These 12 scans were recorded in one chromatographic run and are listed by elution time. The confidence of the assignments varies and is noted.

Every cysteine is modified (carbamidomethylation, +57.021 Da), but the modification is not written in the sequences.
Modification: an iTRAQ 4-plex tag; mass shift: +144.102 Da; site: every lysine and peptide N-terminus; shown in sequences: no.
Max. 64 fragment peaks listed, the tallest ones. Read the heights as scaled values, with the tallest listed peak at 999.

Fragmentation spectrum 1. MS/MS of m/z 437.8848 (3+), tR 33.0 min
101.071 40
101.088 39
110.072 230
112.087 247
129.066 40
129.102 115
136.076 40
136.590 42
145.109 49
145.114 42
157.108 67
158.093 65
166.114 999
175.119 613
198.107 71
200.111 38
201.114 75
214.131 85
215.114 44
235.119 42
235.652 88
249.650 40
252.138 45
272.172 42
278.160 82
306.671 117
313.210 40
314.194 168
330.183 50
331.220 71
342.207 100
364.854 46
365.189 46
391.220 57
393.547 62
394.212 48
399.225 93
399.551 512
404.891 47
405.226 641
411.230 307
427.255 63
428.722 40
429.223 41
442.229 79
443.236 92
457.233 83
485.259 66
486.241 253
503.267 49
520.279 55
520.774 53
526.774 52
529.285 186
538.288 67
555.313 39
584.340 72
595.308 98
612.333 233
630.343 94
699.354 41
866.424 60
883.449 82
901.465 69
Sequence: RGS(+79.97)AGGVGDRR, 0.99
Interpreted peaks:
- 101.071: internal AG-28
- 112.087: imm. R-17
- 129.066: internal AG
- 145.109: cleaved tag
- 157.108: y1-18
- 158.093: y1-17
- 166.114: y2^2+
- 175.119: y1
- 214.131: b3-98^2+
- 215.114: y3-17^2+
- 249.650: b4-98^2+
- 252.138: y4^2+
- 278.160: b5-98^2+
- 306.671: b6-98^2+
- 313.210: y2-18
- 314.194: y2-17
- 330.183: y6^2+
- 331.220: y2
- 394.212: y8^2+
- 405.226: precursor-98^3+
- 427.255: b3-98
- 428.722: y9-98^2+
- 429.223: y3-17
- 442.229: b9-98^2+
- 457.233: y10-98^2+
- 485.259: y4-18
- 486.241: y4-17
- 503.267: y4
- 520.279: b10-98^2+
- 555.313: b5-98
- 612.333: b6-98
- 699.354: y7-17
- 883.449: b9-98

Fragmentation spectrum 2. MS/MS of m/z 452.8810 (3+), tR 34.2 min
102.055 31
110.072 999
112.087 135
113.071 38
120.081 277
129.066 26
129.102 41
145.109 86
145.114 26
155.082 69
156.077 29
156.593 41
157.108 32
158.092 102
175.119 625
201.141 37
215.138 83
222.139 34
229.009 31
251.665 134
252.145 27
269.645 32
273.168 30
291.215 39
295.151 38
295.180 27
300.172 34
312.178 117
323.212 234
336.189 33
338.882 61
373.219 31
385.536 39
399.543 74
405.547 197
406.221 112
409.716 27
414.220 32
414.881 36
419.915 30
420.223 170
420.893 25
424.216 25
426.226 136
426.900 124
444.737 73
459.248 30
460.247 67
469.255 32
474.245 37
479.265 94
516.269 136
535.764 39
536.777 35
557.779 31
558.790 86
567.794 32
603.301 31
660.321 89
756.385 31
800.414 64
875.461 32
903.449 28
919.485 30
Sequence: QRTS(+79.97)GSGFHR, 0.65 or QRT(+79.97)SGSGFHR, 0.30
Interpreted peaks, taking the likeliest candidate:
- 110.072: imm. H
- 112.087: imm. R-17
- 120.081: imm. F
- 145.109: cleaved tag
- 156.593: y2^2+
- 157.108: y1-18
- 158.092: y1-17
- 175.119: y1
- 215.138: b2^2+
- 273.168: b1
- 295.151: y2-17
- 300.172: b4-98^2+
- 312.178: y2
- 420.223: precursor-98^3+
- 459.248: y3
- 474.245: b8-98^2+
- 516.269: y4
- 603.301: y5
- 660.321: y6
- 800.414: b7-98

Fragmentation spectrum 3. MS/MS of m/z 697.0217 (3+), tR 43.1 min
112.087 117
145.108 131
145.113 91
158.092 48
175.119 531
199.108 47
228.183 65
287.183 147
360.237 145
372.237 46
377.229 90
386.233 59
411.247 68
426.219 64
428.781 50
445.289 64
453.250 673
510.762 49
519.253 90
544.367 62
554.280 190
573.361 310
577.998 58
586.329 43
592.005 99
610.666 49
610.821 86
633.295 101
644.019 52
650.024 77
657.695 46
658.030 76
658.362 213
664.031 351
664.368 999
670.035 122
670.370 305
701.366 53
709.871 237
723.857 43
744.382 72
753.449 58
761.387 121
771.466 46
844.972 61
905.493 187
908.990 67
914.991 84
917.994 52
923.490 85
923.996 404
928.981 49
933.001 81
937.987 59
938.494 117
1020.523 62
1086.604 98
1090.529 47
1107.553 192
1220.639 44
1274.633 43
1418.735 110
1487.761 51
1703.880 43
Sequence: SKS(+79.97)PTISDKNSQER, 0.90
Interpreted peaks:
- 112.087: imm. R-17
- 145.108: cleaved tag
- 158.092: y1-17
- 175.119: y1
- 199.108: internal PT
- 287.183: b3-98^2+
- 386.233: b5-98^2+
- 426.219: b5-18^2+
- 453.250: y6^2+
- 510.762: y7^2+
- 519.253: y4
- 554.280: y8^2+
- 573.361: b3-98
- 610.821: y9^2+
- 633.295: y5
- 664.368: precursor-98^3+
- 709.871: y11^2+
- 744.382: y12-98^2+
- 771.466: b5-98
- 905.493: y6
- 908.990: b13-98^2+
- 1020.523: y7
- 1086.604: b8-98
- 1090.529: y8-17
- 1107.553: y8
- 1220.639: y9
- 1418.735: y11
- 1487.761: y12-98

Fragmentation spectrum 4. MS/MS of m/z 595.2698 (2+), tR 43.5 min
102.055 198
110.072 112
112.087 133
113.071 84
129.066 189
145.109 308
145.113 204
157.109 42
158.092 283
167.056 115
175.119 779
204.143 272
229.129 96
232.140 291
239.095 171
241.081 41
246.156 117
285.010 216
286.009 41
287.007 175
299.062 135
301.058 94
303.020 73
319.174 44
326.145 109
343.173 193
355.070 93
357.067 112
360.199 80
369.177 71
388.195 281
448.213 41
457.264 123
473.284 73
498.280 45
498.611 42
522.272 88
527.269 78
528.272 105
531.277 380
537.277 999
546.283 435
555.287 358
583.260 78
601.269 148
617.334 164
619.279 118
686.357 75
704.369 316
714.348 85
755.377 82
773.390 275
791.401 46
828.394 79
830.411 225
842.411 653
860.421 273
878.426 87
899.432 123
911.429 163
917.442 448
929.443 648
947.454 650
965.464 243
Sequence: SSS(+79.97)SGSLNAR, 0.85 or SS(+79.97)SSGSLNAR, 0.05 or SSSS(+79.97)GSLNAR, 0.05
Interpreted peaks, taking the likeliest candidate:
- 112.087: imm. R-17
- 145.109: cleaved tag
- 157.109: y1-18
- 158.092: y1-17
- 175.119: y1
- 204.143: a1
- 229.129: y2-17
- 232.140: b1
- 246.156: y2
- 319.174: b2
- 343.173: y3-17
- 360.199: y3
- 388.195: b3-98
- 473.284: y4
- 546.283: precursor-98^2+
- 617.334: y6
- 619.279: b6-98
- 686.357: y7-18
- 704.369: y7
- 773.390: y8-98
- 860.421: y9-98
- 917.442: b9-98

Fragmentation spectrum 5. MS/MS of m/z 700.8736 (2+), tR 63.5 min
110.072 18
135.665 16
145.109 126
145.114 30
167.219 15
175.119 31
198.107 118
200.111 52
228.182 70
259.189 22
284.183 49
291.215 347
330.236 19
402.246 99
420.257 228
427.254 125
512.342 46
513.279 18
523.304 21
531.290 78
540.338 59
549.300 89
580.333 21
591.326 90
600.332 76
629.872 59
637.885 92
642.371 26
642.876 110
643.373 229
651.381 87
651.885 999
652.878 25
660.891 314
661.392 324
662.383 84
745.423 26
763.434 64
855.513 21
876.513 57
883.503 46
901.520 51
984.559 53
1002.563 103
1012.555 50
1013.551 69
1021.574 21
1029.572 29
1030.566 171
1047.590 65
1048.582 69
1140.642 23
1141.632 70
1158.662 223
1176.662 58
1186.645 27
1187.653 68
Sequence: RGS(+79.97)LTLEEK, 0.99
Interpreted peaks:
- 145.109: cleaved tag
- 291.215: y1
- 330.236: a2
- 402.246: y2-18
- 420.257: y2
- 427.254: b3-98
- 531.290: y3-18
- 540.338: b4-98
- 549.300: y3
- 651.885: precursor-98^2+
- 662.383: y4
- 745.423: y5-18
- 763.434: y5
- 876.513: y6
- 883.503: b7-98
- 1002.563: y8-98
- 1012.555: b8-98

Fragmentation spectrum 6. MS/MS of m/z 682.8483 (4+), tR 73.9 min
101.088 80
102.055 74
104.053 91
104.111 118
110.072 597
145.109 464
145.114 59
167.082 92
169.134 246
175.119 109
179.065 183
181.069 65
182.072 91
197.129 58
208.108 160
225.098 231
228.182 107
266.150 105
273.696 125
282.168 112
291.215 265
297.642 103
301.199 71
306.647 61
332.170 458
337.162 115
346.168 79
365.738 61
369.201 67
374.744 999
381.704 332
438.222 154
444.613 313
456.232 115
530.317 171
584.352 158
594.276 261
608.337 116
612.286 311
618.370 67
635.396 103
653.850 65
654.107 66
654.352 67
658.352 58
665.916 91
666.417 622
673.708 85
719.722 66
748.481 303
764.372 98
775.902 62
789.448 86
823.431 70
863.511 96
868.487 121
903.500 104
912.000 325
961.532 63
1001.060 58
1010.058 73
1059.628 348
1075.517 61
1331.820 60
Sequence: HSSSS(+79.97)PVSGTMDKPVDLSTRK, 0.80 or HSSS(+79.97)SPVSGTMDKPVDLSTRK, 0.15
Interpreted peaks, taking the likeliest candidate:
- 104.053: imm. M
- 110.072: imm. H
- 145.109: cleaved tag
- 169.134: internal PV-28
- 197.129: internal PV
- 282.168: b1
- 291.215: y1
- 306.647: b5-98^2+
- 365.738: y5-18^2+
- 369.201: b2
- 374.744: y5^2+
- 438.222: b3-18
- 444.613: y9^3+
- 456.232: b3
- 530.317: y8^2+
- 584.352: internal DKPV
- 608.337: y14^3+
- 612.286: b5-98
- 618.370: y4-17
- 635.396: y4
- 658.352: precursor-98^4+
- 666.417: y9^2+
- 673.708: y16^3+
- 748.481: y5
- 789.448: y11^2+
- 863.511: y6
- 868.487: y13^2+
- 912.000: y14^2+
- 961.532: y15^2+
- 1001.060: y16-18^2+
- 1010.058: y16^2+
- 1059.628: y8
- 1331.820: y9

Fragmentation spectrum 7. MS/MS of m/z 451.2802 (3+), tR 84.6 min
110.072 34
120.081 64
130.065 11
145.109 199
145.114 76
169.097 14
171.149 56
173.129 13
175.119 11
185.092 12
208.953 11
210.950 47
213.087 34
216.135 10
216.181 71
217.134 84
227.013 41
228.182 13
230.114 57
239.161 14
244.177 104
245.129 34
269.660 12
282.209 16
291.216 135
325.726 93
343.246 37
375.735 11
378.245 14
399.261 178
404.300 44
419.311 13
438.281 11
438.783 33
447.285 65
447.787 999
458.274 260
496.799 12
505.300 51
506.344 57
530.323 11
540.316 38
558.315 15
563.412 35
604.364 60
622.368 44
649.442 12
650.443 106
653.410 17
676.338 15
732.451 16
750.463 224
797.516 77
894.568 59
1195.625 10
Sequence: VVDPFSKK, 0.99
Interpreted peaks:
- 120.081: imm. F
- 145.109: cleaved tag
- 185.092: internal DP-28
- 213.087: internal DP
- 216.181: a1
- 217.134: internal PF-28
- 244.177: b1
- 245.129: internal PF
- 282.209: y2^2+
- 291.216: y1
- 325.726: y3^2+
- 343.246: b2
- 399.261: y4^2+
- 438.783: y5-18^2+
- 447.787: y5^2+
- 458.274: b3
- 505.300: y6^2+
- 563.412: y2
- 650.443: y3
- 797.516: y4
- 894.568: y5

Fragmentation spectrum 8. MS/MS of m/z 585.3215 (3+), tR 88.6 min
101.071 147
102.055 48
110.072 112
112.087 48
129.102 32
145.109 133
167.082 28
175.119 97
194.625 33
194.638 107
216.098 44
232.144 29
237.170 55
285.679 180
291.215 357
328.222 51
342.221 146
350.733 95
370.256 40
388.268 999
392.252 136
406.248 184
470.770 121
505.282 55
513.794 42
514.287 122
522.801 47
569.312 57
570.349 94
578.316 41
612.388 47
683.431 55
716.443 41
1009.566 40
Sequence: SRLS(+79.97)LQESQLPK, 0.75 or S(+79.97)RLSLQESQLPK, 0.25
Interpreted peaks, taking the likeliest candidate:
- 101.071: imm. Q
- 102.055: imm. E
- 112.087: imm. R-17
- 145.109: cleaved tag
- 194.625: b2^2+
- 194.638: y2^2+
- 216.098: internal SQ
- 232.144: b1
- 285.679: b4-98^2+
- 291.215: y1
- 342.221: b5-98^2+
- 370.256: y2-18
- 388.268: y2
- 406.248: b6-98^2+
- 470.770: b7-98^2+
- 514.287: b8-98^2+
- 570.349: b4-98
- 578.316: b9-98^2+
- 612.388: y4-17
- 683.431: b5-98
- 716.443: y5

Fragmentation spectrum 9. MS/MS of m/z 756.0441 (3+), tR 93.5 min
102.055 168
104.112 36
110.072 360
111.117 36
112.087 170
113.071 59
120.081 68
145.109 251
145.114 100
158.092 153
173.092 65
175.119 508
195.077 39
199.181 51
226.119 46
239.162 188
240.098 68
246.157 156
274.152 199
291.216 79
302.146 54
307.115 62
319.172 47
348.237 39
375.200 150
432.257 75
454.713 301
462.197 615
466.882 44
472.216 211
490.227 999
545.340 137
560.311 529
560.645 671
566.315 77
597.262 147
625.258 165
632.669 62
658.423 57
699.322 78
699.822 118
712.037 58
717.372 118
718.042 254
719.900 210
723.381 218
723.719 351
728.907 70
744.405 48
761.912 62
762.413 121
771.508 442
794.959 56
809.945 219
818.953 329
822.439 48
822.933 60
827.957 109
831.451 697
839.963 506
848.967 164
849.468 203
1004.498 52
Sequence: ETDPGS(+79.97)PRRCDIIIISGR, 0.99
Interpreted peaks:
- 102.055: imm. E
- 112.087: imm. R-17
- 145.109: cleaved tag
- 158.092: y1-17
- 175.119: y1
- 246.157: a1
- 274.152: b1
- 302.146: y3-17
- 319.172: y3
- 375.200: b2
- 432.257: y4
- 472.216: b3-18
- 490.227: b3
- 545.340: y5
- 658.423: y6
- 699.322: b11-98^2+
- 699.822: b11-98^2+ isotope
- 719.900: y12-17^2+
- 723.381: precursor-98^3+
- 723.719: precursor-98^3+ isotope
- 771.508: y7
- 839.963: y15-98^2+

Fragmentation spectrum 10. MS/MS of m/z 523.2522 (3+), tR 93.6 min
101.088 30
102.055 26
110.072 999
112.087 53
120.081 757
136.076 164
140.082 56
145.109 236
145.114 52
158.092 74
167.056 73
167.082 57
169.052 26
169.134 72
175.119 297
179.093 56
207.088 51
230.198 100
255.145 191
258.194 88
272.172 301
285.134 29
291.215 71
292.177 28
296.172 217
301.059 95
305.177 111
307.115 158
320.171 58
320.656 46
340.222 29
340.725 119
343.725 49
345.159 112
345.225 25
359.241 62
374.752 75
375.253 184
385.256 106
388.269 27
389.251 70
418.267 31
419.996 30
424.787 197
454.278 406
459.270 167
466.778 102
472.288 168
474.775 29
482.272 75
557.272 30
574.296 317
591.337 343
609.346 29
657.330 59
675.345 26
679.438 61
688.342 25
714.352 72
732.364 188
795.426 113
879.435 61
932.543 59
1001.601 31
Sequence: LSNDTGFHS(+79.97)LPR, 0.99
Interpreted peaks:
- 110.072: imm. H
- 112.087: imm. R-17
- 120.081: imm. F
- 145.109: cleaved tag
- 158.092: y1-17
- 175.119: y1
- 230.198: a1
- 255.145: y2-17
- 258.194: b1
- 272.172: y2
- 285.134: internal FH
- 296.172: y5-98^2+
- 345.159: y5^2+
- 345.225: b2
- 385.256: y3
- 454.278: y4-98
- 459.270: b3
- 557.272: b4-17
- 574.296: b4
- 591.337: y5-98
- 657.330: b5-18
- 675.345: b5
- 714.352: b6-18
- 732.364: b6
- 795.426: y7-98
- 879.435: b7

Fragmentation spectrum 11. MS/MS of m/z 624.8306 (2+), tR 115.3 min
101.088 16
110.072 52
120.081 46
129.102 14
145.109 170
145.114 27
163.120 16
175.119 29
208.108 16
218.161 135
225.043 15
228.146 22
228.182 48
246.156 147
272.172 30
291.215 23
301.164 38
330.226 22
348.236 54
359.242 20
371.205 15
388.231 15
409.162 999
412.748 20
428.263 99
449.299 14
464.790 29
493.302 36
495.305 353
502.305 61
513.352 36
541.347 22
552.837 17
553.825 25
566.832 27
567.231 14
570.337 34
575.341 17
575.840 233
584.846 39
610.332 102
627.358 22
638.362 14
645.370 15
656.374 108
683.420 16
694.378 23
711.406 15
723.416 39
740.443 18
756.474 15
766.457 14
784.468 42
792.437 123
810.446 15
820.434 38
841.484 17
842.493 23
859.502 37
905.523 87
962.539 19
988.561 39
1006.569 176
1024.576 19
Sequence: TLS(+79.97)IDKGF, 0.99
Interpreted peaks:
- 120.081: imm. F
- 145.109: cleaved tag
- 218.161: a1
- 246.156: b1
- 359.242: b2
- 428.263: b3-98
- 464.790: b6-98^2+
- 493.302: b7-98^2+
- 495.305: y3
- 541.347: b4-98
- 575.840: precursor-98^2+
- 610.332: y4
- 656.374: b5-98
- 723.416: y5
- 792.437: y6-98
- 905.523: y7-98

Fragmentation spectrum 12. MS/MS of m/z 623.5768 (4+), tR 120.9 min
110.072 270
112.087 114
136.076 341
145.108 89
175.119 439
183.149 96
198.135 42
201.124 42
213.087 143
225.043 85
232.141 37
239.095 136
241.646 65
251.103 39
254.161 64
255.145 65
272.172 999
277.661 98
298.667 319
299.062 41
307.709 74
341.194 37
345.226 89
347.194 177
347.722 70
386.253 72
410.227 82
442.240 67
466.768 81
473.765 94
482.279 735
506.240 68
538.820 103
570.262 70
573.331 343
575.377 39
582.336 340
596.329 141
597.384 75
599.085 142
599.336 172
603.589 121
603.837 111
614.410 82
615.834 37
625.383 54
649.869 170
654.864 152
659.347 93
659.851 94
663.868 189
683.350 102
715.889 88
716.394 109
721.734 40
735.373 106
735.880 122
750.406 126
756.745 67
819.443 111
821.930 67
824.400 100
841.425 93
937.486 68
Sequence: SLLRHPDISYILGTEGRS(+79.97)PR, 0.99
Interpreted peaks:
- 110.072: imm. H
- 112.087: imm. R-17
- 136.076: imm. Y
- 145.108: cleaved tag
- 175.119: y1
- 201.124: internal IS
- 213.087: internal PD
- 232.141: b1
- 251.103: internal SY
- 254.161: y2-18
- 255.145: y2-17
- 272.172: y2
- 277.661: y5-98^2+
- 307.709: b4^2+
- 341.194: y3-98
- 345.226: b2
- 473.765: b7-17^2+
- 482.279: b7^2+
- 538.820: b8^2+
- 573.331: b9-18^2+
- 582.336: b9^2+
- 597.384: b4-17
- 599.085: precursor-98^4+
- 599.336: precursor-98^4+ isotope
- 614.410: b4
- 615.834: y11-98^2+
- 654.864: b10-18^2+
- 659.347: y12-98^2+
- 659.851: y12-98^2+ isotope
- 663.868: b10^2+
- 715.889: y13-98^2+
- 716.394: y13-98^2+ isotope
- 821.930: y15-98^2+
- 841.425: y8-98

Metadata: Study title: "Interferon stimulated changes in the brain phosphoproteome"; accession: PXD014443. Biological source: Mus musculus. Sample details: material: primary astrocytes; extract: singly phosphorylated peptides; fraction: 2. The proteins had been digested by trypsin. Instrument | Q Exactive.